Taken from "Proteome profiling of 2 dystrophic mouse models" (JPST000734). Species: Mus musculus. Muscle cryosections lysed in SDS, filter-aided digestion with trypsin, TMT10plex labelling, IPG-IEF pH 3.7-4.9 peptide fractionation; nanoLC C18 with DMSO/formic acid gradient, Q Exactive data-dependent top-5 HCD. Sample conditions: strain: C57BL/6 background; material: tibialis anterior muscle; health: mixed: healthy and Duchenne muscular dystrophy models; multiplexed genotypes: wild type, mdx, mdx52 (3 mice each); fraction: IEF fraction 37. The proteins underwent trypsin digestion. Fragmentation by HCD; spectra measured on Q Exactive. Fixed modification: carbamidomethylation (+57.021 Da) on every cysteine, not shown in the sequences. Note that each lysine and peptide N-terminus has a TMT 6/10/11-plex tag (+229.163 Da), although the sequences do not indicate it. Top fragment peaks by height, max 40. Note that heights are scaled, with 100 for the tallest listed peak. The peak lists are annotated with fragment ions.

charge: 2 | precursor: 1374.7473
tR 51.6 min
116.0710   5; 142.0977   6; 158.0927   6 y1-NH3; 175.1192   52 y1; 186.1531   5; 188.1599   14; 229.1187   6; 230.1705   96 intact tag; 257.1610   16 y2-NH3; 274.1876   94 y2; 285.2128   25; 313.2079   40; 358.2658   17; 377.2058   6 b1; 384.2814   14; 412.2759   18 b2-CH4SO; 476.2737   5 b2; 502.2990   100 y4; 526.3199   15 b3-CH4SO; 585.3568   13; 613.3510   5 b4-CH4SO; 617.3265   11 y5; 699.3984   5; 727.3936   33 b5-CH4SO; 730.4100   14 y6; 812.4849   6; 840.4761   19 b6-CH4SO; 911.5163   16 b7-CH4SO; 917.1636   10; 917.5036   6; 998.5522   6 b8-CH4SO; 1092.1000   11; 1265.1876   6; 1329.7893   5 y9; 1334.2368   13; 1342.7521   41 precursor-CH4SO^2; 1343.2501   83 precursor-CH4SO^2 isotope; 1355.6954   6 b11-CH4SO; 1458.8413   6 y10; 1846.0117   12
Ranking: {"M[Oxidation]VNSNLASVEELKEIDVEVR": "90%"}
Modified residues: oxidation on M1 | Calculated monoisotopic mass: 2747.4781 Da | Precursor mass error: +0.7 ppm | Bonds covered: 9 of 19 | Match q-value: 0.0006 | From protein: Pyruvate dehydrogenase E1 component subunit alpha, somatic form, mitochondrial (Pdha1, P35486) | Taxon: Mus musculus | Residues whose order the peaks leave open: N3-E10, L12-E14, V17-E18